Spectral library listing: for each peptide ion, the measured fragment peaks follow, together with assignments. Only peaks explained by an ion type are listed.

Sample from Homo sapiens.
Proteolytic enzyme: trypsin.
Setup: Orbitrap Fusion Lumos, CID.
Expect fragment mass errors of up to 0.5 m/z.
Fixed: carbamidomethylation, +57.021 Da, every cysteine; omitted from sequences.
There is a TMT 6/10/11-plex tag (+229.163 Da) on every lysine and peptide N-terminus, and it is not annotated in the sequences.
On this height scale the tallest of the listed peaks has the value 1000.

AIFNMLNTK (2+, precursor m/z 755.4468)
301.30=225 <b1>
376.15=227 <y1>
477.19=118 <y2>
561.27=217 <b3>
591.22=219 <y3>
675.32=213 <b4>
704.42=398 <y4>
746.73=1000 <p-H2O++>
806.42=156 <b5>
817.51=112 <y5-H2O>
835.63=102 <y5>
919.36=258 <b6>
949.59=299 <y6>
1096.55=423 <y7>
1097.37=222 <y7 13C>
1134.65=279 <b8>
1209.73=194 <y8>
Confidence: very strong, 99%

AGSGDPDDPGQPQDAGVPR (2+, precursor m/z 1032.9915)
445.36=12 <b3>
499.32=113 <y5>
502.38=10 <b4>
617.27=419 <b5>
618.16=30 <b5 13C>
829.35=146 <b7>
830.47=12 <b7 13C>
839.48=74 <y8>
944.45=682 <b8>
945.54=67 <b8 13C>
1104.54=16 <y11-NH3>
1121.76=1000 <y11>
1226.57=45 <b11>
1236.60=122 <y12>
1237.49=29 <y12 13C>
1448.75=313 <y14>
1449.77=62 <y14 13C>
1451.73=11 <b13>
1566.73=87 <b14>
1637.76=10 <b15>
1793.83=15 <b17>
Confidence: very strong, 99%